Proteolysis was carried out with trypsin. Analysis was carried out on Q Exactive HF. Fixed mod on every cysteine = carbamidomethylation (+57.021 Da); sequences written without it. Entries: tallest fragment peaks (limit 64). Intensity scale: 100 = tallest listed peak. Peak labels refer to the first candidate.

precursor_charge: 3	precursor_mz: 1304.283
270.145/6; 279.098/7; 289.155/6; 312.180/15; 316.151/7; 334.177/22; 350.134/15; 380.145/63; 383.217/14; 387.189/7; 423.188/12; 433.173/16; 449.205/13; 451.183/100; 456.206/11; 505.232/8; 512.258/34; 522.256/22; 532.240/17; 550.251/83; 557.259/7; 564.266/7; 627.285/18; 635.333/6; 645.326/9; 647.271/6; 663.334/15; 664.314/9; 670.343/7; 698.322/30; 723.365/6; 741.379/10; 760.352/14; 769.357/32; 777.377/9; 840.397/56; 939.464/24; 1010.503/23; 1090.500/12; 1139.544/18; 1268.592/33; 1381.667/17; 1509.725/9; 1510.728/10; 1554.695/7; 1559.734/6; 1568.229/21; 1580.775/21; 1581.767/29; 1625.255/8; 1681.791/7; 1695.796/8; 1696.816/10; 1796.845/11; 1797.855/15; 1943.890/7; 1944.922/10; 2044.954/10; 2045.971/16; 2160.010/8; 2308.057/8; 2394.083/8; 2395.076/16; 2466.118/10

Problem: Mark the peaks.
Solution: 270.145 internal PAT | 279.098 internal DY | 312.180 y2 | 334.177 internal YAV | 350.134 internal DYA | 380.145 b3 | 383.217 y3 | 423.188 a4 | 433.173 b4-18 | 449.205 internal DYAV | 451.183 b4 | 456.206 internal PATGE | 512.258 y4 | 522.256 a5 | 532.240 b5-18 | 550.251 b5 | 557.259 internal PATGET | 627.285 y5 | 645.326 b6-18 | 663.334 b6 | 698.322 y6 | 760.352 b7-17 | 769.357 y7 | 777.377 b7 | 840.397 y8 | 939.464 y9 | 1010.503 y10 | 1139.544 y11 | 1268.592 y12 | 1381.667 y13 | 1509.725 y14 | 1510.728 y14 isotope | 1580.775 y15 | 1581.767 y15 isotope | 1695.796 y16 | 1796.845 y17 | 1797.855 y17 isotope | 2044.954 y19 | 2045.971 y19 isotope | 2394.083 y22 | 2395.076 y22 isotope

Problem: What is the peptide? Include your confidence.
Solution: TDYAVINPATGETLASFDTFTDAQIEEAVAAADEAHR
Estimated probability: 99%

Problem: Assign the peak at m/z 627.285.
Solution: The annotation at m/z 627.285 is y5, which stands for the last 5 residues (DEAHR), charge 1+.

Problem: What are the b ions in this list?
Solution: b3, b4, b5, b6 and b7.

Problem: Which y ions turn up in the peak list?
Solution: y2, y3, y4, y5, y6, y7, y8, y9, y10, y11, y12, y13, y14, y15, y16, y17, y19 and y22.

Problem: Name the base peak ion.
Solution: m/z: 451.183 | Ion: b4 | Description: the first 4 residues (TDYA), charge 1+